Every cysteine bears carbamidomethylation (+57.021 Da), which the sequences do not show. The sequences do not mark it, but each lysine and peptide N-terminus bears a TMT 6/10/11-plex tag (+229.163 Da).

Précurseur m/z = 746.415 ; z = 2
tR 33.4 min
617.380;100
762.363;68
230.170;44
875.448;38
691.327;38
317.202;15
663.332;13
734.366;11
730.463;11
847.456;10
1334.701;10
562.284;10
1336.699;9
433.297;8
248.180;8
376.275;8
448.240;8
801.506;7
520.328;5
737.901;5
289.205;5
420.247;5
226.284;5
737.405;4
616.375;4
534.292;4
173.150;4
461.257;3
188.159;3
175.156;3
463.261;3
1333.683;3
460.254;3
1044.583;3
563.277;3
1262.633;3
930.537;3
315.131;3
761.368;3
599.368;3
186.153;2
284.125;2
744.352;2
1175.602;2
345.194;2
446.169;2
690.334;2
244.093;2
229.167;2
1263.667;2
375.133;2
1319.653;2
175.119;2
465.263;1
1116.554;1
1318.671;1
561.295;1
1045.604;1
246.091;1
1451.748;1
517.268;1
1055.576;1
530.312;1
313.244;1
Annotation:
cleaved tag: 230.170
NE internal: 244.093
MN internal: 246.091
a1: 289.205
NEA internal: 315.131
b1: 317.202
MNE internal: 375.133
y1: 376.275
a2: 420.247
y2: 433.297
MNEA internal: 446.169
b2: 448.240
y3: 520.328
a3: 534.292
b3: 562.284
y4-H2O: 599.368
y4: 617.380
a4: 663.332
b4: 691.327
y5: 730.463
a5: 734.366
parent-H2O++: 737.405
parent-NH3++: 737.901
b5-H2O: 744.352
b5: 762.363
y6: 801.506
a6: 847.456
b6: 875.448
y7: 930.537
y8: 1044.583
b9: 1116.554
Sequences that fit:
1. SMNEAIPSGK [99%]
Molecular formula: C58[13C]8H112N14[15N]2O20S

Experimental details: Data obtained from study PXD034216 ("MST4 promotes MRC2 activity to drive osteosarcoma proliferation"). This one is from Homo sapiens. Sample conditions: strain: SaOS-2; material: osteosarcoma cells; tmt mix: MST4 overexpression and empty vector control, three replicates each. The proteins had been digested by trypsin. Peptides were fragmented with HCD and the spectra were recorded on Orbitrap Fusion.